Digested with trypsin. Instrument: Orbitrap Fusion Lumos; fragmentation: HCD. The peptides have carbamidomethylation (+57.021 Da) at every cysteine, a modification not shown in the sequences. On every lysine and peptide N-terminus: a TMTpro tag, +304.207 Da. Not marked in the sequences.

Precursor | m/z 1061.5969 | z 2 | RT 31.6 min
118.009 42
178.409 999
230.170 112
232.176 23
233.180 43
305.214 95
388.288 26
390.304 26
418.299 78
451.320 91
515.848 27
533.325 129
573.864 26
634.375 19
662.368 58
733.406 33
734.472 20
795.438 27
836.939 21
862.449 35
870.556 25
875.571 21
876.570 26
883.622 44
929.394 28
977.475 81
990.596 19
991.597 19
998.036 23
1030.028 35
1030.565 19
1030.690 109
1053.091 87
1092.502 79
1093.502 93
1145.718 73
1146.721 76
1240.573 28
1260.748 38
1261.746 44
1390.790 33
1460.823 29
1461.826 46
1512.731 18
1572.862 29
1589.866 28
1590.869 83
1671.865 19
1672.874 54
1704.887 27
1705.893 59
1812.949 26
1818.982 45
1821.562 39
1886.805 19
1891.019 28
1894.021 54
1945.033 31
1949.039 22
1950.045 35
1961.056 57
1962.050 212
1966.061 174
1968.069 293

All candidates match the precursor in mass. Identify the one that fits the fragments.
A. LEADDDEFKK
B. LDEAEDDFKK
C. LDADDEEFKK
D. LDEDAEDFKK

Choose B, LDEAEDDFKK.

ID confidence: 0.99
Ion assignments: 533.33 is b2, 1030.69 is y3, 305.21 is whole tag, 1093.50 is b7 iso1, 451.32 is y1, 1053.09 is precursor-NH3^2, 977.48 is b6, 1092.50 is b7, 418.30 is b1, 1146.72 is y4 iso1, 1145.72 is y4, 662.37 is b3, 1461.83 is y7 iso1, 1261.75 is y5 iso1, 883.62 is y2, 1260.75 is y5, 862.45 is b5, 733.41 is b4, 1460.82 is y7, 1589.87 is y8, 1704.89 is y9, 795.44 is y8^2, 390.30 is a1, 1671.87 is b9, 634.38 is a3